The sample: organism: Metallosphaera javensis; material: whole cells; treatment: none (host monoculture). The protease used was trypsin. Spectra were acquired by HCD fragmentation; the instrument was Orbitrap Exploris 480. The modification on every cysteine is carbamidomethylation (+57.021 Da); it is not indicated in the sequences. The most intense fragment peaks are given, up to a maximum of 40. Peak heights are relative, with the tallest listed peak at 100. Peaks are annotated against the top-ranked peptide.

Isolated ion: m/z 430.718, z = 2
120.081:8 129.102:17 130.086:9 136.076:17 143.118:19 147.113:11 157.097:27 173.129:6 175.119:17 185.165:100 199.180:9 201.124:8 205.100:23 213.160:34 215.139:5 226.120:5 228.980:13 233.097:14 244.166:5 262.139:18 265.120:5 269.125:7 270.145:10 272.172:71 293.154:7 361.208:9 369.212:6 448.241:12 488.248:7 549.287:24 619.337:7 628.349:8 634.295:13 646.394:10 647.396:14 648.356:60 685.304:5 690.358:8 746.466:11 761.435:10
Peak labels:
* 175.119 = y1+
* 272.172 = y2+
* 628.349 = y6+
* 233.097 = b2+
* 205.100 = a2+
Call: TMLAGDPR
Assignment confidence: 90%
Mods: none
Elemental formula: C35H61N11O12S
Explained intensity: 20%
Bonds covered: 3 of 7
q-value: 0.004
Measured neutral mass: 859.421 Da
Looks chimeric with: VIVTSVDK (2+, m/z 430.76): y1+ 147.113, b2+ 213.160, y2+ 262.139, y3+ 361.208, y4+ 448.241, y5+ 549.287, y6+ 648.356, y7+ 761.435